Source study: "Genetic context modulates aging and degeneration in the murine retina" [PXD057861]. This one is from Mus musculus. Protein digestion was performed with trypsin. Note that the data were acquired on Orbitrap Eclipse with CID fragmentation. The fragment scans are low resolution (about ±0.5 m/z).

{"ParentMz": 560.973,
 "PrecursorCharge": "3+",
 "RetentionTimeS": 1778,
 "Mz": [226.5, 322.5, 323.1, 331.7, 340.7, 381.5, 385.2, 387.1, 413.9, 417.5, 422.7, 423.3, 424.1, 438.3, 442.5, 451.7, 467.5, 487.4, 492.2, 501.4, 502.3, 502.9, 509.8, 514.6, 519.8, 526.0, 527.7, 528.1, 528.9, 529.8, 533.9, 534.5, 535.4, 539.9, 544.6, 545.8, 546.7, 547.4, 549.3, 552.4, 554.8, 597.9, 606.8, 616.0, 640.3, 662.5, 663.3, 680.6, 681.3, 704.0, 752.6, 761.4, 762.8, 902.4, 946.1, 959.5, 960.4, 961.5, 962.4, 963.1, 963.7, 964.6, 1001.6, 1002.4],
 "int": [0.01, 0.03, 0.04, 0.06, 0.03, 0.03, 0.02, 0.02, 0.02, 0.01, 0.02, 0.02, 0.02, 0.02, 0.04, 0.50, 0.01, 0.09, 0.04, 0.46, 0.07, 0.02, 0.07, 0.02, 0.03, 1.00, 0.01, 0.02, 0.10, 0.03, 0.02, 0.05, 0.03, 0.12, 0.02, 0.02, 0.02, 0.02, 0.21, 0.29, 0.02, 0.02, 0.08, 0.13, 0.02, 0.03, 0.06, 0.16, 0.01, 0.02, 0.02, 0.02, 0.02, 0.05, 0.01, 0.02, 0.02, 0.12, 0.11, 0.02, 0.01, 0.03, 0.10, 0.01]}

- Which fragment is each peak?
  y2 +TK(+304.21) = 552.4; y3 +Q = 680.6; b1 +(+304.21)-H = 442.5; b5 = 902.4; b5 2+ = 451.7; b6 +V = 1001.6; b8 2+ +QT = 616.0; y2-H2O = 534.5; y3-H2O = 662.5; y4-H2O 2+ = 381.5; b8-H2O 2+ = 606.8; a2 or b6 2+ = 501.4; b6 iso1 = 1002.4

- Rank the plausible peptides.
  - (+304.21)-HSDEEVQTK(+304.21) (very high)

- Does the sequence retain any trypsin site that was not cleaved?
  It has none.

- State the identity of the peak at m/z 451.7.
  Ion: b5 2+. m/z: 451.7. Corresponds to the first 5 residues (HSDEE), charge 2+.

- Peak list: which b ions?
  b1, b5, b6 and b8.